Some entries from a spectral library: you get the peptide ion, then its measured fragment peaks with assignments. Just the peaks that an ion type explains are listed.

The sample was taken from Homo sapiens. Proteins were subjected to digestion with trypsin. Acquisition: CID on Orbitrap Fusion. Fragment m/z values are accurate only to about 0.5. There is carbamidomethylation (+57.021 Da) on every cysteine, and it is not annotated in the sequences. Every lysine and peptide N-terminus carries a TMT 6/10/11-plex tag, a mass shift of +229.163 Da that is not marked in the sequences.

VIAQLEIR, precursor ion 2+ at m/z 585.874
288.25, 50 "y2" | 301.30, 8 "a1" | 329.29, 16 "b1" | 442.39, 9 "b2" | 513.21, 16 "b3"
577.01, 48 "precursor-H2O^2+" | 729.30, 15 "y6" | 754.42, 17 "b5" | 842.37, 34 "y7" | 883.67, 100 "b6"
Probability correct: 0.99

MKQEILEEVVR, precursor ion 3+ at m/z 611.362
373.26, 11 "y3" | 423.79, 9 "b3^2+" | 488.47, 40 "b4^2+" | 502.23, 13 "y4" | 544.88, 32 "b5^2+"
605.41, 19 "precursor-H2O^3+" | 665.91, 40 "b7^2+" | 730.44, 100 "b8^2+" | 736.47, 15 "y10^2+" | 744.55, 14 "y6"
779.90, 50 "b9^2+" | 829.85, 19 "b10^2+" | 857.50, 11 "y7"
Probability correct: 0.99